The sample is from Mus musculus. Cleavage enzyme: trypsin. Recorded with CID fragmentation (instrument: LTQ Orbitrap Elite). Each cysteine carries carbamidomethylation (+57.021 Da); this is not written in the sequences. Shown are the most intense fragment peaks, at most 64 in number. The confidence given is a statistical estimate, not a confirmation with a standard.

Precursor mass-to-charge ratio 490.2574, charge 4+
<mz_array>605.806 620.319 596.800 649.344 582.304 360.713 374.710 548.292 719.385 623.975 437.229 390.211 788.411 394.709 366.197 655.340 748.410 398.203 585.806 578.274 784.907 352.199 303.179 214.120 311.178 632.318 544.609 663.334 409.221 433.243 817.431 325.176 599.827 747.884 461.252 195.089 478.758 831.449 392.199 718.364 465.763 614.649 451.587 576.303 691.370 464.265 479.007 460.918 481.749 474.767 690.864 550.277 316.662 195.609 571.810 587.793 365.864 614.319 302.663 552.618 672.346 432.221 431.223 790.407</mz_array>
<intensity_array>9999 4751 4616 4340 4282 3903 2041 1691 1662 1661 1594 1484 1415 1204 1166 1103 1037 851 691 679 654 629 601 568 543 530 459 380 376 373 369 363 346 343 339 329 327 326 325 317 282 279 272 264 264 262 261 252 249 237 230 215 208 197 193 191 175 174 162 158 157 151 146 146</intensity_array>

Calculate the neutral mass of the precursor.
1957.000 Da. Working: subtract the proton mass 1.00728 from the m/z, then multiply by 4.

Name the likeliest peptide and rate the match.
1) VNIHGGAVS(+27.99)LGHPIGMSGAR: 90%

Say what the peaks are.
ion	m/z
HG internal	195.089
y4²⁺	195.609
b2	214.120
y3	303.179
b7-NH3²⁺	316.662
b7²⁺	325.176
y11³⁺	365.864
b8-NH3²⁺	366.197
b8²⁺	374.710
y4	390.211
y8²⁺	394.709
b9²⁺	432.221
y13³⁺	437.229
b14³⁺	460.918
b14³⁺ M+1	461.252
b4	464.265
y17³⁺	544.609
y11²⁺	548.292
b17³⁺	552.618
y6	578.274
y18³⁺	582.304
b12²⁺	585.806
y12-H2O²⁺	596.800
y12²⁺	605.806
y19³⁺	620.319
b7-NH3	632.318
b7	649.344
y13²⁺	655.340
b15²⁺	719.385
y16²⁺	747.884
b8	748.410
b16²⁺	784.907
y8	788.411

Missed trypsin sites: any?
None were missed.